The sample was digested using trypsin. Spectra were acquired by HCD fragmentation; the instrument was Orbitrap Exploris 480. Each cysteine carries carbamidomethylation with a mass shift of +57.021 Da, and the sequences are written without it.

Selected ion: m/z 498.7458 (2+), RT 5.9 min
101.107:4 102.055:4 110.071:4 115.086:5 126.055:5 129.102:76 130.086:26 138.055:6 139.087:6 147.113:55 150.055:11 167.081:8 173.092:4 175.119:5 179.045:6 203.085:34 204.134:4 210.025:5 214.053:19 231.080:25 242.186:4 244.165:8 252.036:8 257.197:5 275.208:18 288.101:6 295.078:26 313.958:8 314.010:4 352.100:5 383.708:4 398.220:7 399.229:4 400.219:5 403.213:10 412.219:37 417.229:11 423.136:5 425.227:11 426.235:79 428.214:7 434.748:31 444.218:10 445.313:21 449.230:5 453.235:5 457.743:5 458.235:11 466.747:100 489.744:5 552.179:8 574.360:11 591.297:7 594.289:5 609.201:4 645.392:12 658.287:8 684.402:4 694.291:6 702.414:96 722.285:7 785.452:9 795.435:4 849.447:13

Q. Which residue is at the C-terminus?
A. Lysine (K).

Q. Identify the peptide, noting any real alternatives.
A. M[Oxidation]M[Oxidation]GAEGLKK (99%)

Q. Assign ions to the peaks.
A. immonium K (101.11), immonium E (102.06), y_1-H2O (129.10), y_1-NH3 (130.09), y_1 (147.11), b_2-CH4SO (231.08), y_2-H2O (257.20), y_2 (275.21), b_3-CH4SO (288.10), b_2 (295.08), b_3 (352.10), b_4 (423.14), y_8 2+ (425.23), y_4 (445.31), prec-CH4SO 2+ (466.75), prec-H2O 2+ (489.74), b_5 (552.18), y_5 (574.36), b_6 (609.20), y_6 (645.39), b_7-CH4SO (658.29), y_7-H2O (684.40), a_7 (694.29), y_7 (702.41), b_7 (722.29), y_8-CH4SO (785.45), y_8 (849.45)

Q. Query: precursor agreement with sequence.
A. The computed m/z is 498.7463; the error is therefore -0.9 ppm.

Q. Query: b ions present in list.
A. b2, b3, b4, b5, b6 and b7.

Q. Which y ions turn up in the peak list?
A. y1, y2, y4, y5, y6, y7 and y8.

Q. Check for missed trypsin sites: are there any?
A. 1 skipped, after K8.